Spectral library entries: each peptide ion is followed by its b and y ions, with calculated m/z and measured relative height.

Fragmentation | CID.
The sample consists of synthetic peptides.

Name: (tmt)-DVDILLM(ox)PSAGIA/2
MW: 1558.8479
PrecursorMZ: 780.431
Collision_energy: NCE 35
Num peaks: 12
345.197 1 b1
515.282 47 y6
559.292 2 b3
662.318 17 y7
672.377 11 b4
785.461 2 b5
888.486 10 y9
898.545 26 b6
1045.580 100 b7
1229.665 1 b9
1300.702 2 b10
1357.724 3 b11

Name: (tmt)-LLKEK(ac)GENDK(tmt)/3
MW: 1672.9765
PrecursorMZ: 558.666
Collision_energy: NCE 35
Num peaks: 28
188.642 8 y1++
246.155 2 y2++
292.720 3 b3++
303.176 5 y3++
343.254 5 b1
357.242 7 b4++
367.698 2 y4++
376.276 70 y1
396.208 12 y5++
442.294 48 b5++
456.338 6 b2
470.805 18 b6++
481.261 33 y6++
491.303 45 y2
535.326 52 b7++
545.783 34 y7++
584.433 40 b3
592.348 27 b8++
605.346 67 y3
609.830 2 y8++
649.861 37 b9++
666.372 4 y9++
713.476 25 b4
734.388 13 y4
791.410 100 y5
883.581 9 b5
940.603 2 b6
961.515 11 y6

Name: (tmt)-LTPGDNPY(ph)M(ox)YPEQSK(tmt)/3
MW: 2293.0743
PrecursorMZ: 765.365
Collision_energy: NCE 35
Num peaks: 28
343.254 4 b1
376.276 31 y1
409.234 46 y5++
444.302 12 b2
463.308 22 y2
490.766 19 y6++
541.355 2 b3
564.284 11 y7++
591.366 16 y3
598.376 4 b4
685.799 4 y8++
713.403 13 b5
720.409 11 y4
734.325 100 y9++
791.347 6 y10++
817.462 56 y5
827.446 42 b6
848.860 4 y11++
877.371 2 y12++
924.499 2 b7
925.897 6 y13++
976.421 2 y14++
980.525 14 y6
1127.560 3 y7
1167.528 8 b8
1314.564 11 b9
1370.590 1 y8
1477.627 24 b10

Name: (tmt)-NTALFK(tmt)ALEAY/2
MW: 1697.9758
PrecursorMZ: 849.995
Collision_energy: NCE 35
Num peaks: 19
344.213 3 b1
445.261 4 b2
516.298 6 b3
567.358 19 b6++
592.350 2 y8++
602.876 26 b7++
629.382 8 b4
659.418 35 b8++
678.392 3 y10++
723.940 100 b9++
759.458 57 b10++
776.450 8 b5
923.540 5 y6
1070.608 7 y7
1133.708 2 b6
1183.692 5 y8
1204.745 1 b7
1254.729 4 y9
1355.777 3 y10

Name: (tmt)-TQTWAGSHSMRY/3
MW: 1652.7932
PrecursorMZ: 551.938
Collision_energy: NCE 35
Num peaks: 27
182.081 14 y1
235.115 2 y3++
278.631 2 y4++
331.218 5 b1
338.182 34 y2
347.160 52 y5++
390.677 27 y6++
419.187 39 y7++
454.706 50 y8++
459.276 41 b2
469.223 61 y3
556.255 39 y4
560.324 93 b3
593.296 27 b9++
598.269 20 y10++
658.816 7 b10++
662.299 7 y11++
693.314 61 y5
736.867 16 b11++
746.403 64 b4
780.346 20 y6
817.441 39 b5
837.367 100 y7
874.462 36 b6
908.404 50 y8
961.494 32 b7
1094.484 5 y9

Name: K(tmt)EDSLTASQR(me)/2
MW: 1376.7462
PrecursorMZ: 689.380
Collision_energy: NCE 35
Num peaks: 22
288.659 3 y5++
317.193 1 y2
345.201 2 y6++
388.717 1 y7++
401.729 2 b5++
404.225 3 y3
446.230 2 y8++
452.253 4 b6++
475.262 3 y4
487.308 21 b2
531.287 3 b8++
576.310 7 y5
595.317 3 b9++
602.335 100 b3
776.426 88 y7
802.451 15 b5
891.453 18 y8
903.498 12 b6
974.536 15 b7
1020.496 1 y9
1061.568 9 b8
1189.626 20 b9

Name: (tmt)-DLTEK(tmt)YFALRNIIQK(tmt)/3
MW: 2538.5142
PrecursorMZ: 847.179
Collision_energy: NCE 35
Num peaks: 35
345.197 19 b1
376.276 100 y1
458.281 10 b2
500.827 3 y6++
504.334 19 y2
523.318 6 b5++
557.369 3 y7++
559.329 10 b3
592.887 6 y8++
604.850 19 b6++
617.418 29 y3
666.422 6 y9++
678.384 23 b7++
688.371 19 b4
713.903 13 b8++
730.502 13 y4
747.953 10 y10++
770.445 23 b9++
848.495 10 b10++
905.517 23 b11++
926.582 29 y11++
962.059 13 b12++
991.104 10 y12++
1000.646 3 y6
1018.601 32 b13++
1041.627 32 y13++
1045.629 6 b5
1082.630 45 b14++
1098.169 68 y14++
1113.731 13 y7
1184.768 23 y8
1208.693 6 b6
1355.761 3 b7
1426.798 3 b8
1539.882 10 b9

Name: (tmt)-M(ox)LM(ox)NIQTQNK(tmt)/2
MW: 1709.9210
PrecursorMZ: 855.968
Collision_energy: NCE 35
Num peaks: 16
376.276 60 y1
377.206 45 b1
490.290 96 b2
618.377 55 y3
637.325 23 b3
667.869 7 y9++
719.425 100 y4
751.368 79 b4
864.452 40 b5
960.568 55 y6
992.511 48 b6
1074.610 67 y7
1093.558 29 b7
1221.617 65 b8
1334.730 60 y9
1335.660 43 b9

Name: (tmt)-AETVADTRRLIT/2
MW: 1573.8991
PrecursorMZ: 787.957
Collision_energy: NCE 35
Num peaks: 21
301.207 4 b1
380.245 1 y6++
430.250 12 b2
502.335 6 y4
531.298 5 b3
573.336 12 y10++
615.344 12 b9++
630.366 9 b4
637.857 2 y11++
658.436 6 y5
671.886 18 b10++
701.403 9 b5
728.428 61 b11++
759.484 78 y6
816.430 100 b6
874.510 6 y7
917.478 1 b7
945.548 2 y8
1073.579 4 b8
1145.664 6 y10
1274.706 1 y11

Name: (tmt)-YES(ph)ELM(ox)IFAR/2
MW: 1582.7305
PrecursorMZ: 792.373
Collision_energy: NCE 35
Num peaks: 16
246.156 5 y2
393.224 64 y3
506.309 60 y4
522.276 67 b2
531.738 3 y8++
653.344 42 y5
689.274 36 b3
766.428 60 y6
818.317 14 b4
895.471 100 y7
931.401 51 b5
1062.469 30 y8
1078.437 35 b6
1191.521 41 b7
1338.589 15 b8
1409.626 29 b9

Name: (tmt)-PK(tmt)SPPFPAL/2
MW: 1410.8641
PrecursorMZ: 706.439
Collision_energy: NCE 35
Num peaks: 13
300.192 11 y3
434.786 2 b4++
483.313 2 b5++
543.331 41 y8++
544.313 1 y5
556.847 100 b6++
605.373 7 b7++
641.366 82 y6
684.481 8 b2
728.398 2 y7
771.513 22 b3
1085.656 3 y8
1112.687 38 b6